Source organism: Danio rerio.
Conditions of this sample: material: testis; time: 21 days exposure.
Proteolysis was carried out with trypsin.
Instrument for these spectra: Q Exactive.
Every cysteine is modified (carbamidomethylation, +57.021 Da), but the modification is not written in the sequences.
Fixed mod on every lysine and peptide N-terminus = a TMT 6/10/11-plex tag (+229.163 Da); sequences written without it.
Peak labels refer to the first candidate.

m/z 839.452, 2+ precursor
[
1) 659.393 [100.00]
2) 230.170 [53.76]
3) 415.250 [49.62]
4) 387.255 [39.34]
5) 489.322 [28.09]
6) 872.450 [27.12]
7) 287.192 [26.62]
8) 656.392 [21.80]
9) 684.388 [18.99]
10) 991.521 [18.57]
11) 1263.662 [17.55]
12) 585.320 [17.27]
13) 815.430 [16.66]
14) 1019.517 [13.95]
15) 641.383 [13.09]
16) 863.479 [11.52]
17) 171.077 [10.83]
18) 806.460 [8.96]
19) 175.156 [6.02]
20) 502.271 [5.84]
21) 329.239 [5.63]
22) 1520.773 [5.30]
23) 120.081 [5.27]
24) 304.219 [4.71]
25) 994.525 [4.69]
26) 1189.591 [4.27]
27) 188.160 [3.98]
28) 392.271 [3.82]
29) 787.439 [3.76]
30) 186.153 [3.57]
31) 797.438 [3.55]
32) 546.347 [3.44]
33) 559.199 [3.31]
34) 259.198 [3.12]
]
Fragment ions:
Imm-F	120.081
int. P(ox)G	171.077
tag ion	230.170
a1	259.198
b1	287.192
a2	387.255
b2	415.250
y2	489.322
y3	546.347
b4	585.320
y4-H2O	641.383
a5	656.392
y4	659.393
b5	684.388
a6	787.439
y5	806.460
b6	815.430
y6	863.479
b7	872.450
a8	991.521
y7	994.525
b8	1019.517
b10	1189.591
y10	1263.662
Sequences that fit:
- GQP(ox)GVMGFP(ox)GP(ox)K	moderate, 75%
Neutral mass: 1676.889 Da